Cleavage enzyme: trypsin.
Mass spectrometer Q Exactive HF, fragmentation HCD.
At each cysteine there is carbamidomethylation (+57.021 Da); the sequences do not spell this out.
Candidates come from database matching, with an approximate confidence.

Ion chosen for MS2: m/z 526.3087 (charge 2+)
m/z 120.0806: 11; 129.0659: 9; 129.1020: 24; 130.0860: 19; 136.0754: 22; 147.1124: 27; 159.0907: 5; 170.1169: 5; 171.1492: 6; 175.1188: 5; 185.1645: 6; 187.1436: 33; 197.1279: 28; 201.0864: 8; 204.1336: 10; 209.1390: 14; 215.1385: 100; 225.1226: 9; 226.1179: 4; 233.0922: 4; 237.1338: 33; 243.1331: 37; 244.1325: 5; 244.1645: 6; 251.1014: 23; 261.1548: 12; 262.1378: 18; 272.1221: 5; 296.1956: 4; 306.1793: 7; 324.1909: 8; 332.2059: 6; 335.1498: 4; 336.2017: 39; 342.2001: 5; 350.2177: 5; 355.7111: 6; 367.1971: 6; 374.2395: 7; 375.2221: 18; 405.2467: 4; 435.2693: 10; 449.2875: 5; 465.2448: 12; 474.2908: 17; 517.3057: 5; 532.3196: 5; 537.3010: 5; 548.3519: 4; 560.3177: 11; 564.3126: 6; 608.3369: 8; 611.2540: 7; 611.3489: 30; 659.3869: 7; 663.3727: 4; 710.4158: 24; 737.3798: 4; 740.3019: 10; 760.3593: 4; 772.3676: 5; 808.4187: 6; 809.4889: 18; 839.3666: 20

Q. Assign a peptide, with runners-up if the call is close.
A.
1. ELVVHVLDK, probability 99%

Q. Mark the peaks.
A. y1-H2O 129.1020, y1-NH3 130.0860, y1 147.1124, int VH-CO 209.1390, a2 215.1385, b2-H2O 225.1226, int VH 237.1338, b2 243.1331, y2 262.1378, y5++ 306.1793, b3-H2O 324.1909, int VVH 336.2017, b3 342.2001, int HVL 350.2177, y6++ 355.7111, y3 375.2221, y7++ 405.2467, int VVHV 435.2693, int LVVH 449.2875, int HVLD 465.2448, y4 474.2908, parent-H2O++ 517.3057, b5-H2O 560.3177, y5 611.3489, b6-H2O 659.3869, y6 710.4158, y7 809.4889